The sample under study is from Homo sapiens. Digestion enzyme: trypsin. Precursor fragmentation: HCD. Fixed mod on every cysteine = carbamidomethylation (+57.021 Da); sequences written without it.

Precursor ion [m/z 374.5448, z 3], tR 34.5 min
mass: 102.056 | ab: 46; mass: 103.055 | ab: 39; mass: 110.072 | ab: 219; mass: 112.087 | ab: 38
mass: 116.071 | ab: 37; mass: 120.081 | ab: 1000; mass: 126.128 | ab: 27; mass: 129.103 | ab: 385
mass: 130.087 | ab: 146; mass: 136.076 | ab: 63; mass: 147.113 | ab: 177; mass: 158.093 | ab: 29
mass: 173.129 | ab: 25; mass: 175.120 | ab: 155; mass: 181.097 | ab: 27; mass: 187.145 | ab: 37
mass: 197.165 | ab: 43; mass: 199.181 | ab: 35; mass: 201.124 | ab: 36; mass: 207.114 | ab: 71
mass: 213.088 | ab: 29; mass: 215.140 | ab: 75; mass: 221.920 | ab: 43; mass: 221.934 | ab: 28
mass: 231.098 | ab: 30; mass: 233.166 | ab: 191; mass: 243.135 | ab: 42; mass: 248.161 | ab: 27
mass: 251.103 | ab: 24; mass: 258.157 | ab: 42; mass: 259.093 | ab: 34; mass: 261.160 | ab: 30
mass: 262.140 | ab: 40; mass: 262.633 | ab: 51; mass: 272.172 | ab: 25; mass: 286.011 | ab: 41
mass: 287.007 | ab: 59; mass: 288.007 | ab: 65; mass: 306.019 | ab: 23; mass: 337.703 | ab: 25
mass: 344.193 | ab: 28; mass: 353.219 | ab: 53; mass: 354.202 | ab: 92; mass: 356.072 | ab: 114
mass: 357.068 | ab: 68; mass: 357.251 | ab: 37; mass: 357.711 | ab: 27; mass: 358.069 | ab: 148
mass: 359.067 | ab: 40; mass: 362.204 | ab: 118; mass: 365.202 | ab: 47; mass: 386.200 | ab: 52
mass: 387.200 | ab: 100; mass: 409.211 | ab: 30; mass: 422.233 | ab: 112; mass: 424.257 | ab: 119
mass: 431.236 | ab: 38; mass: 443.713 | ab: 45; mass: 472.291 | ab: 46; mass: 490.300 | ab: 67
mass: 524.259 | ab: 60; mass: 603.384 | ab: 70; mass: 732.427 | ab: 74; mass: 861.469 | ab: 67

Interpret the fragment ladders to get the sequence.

Precursor record: m/z 374.5448 | charge 3+ | neutral mass 1120.613 Da.

Reading from the C-terminal end, the y series starts at water plus a proton (19.018):
y1 147.113: +128.095 = K
y2 248.161: +101.048 = T
y 362.204: +114.043 = a gap consistent with N, or G + G
y 490.300: +128.096 = K
y 603.384: +113.084 = L/I
y 732.427: +129.043 = E
y 861.469: +129.042 = E
Final y -> MH+: 260.15 = a mass that would fit F + L/I

Result: <gap 260.15>EELK<gap 114.043>TK, incomplete where a mass is shown. Each L may be isoleucine.

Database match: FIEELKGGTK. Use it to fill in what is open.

260.15 = FI (calculated 260.152)
114.043 = GG (calculated 114.043)
Its calculated mass is 1120.613 Da, and the precursor gives 1120.613.

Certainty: confident, 99%
Fragment matches:
| m/z | ion |
|---|---|
| 102.056 | E immonium |
| 116.071 | y2-NH3²⁺ |
| 120.081 | F immonium |
| 129.103 | y1-H2O |
| 130.087 | y1-NH3 |
| 147.113 | y1 |
| 215.140 | int IE-CO |
| 231.098 | int EE-CO |
| 233.166 | a2 |
| 243.135 | int IE |
| 248.161 | y2 |
| 259.093 | int EE |
| 261.160 | b2 |
| 344.193 | y4-H2O |
| 357.711 | y7-H2O²⁺ |
| 362.204 | y4 |
| 422.233 | y8-H2O²⁺ |
| 431.236 | y8²⁺ |
| 472.291 | y5-H2O |
| 490.300 | y5 |
| 603.384 | y6 |
| 732.427 | y7 |
| 861.469 | y8 |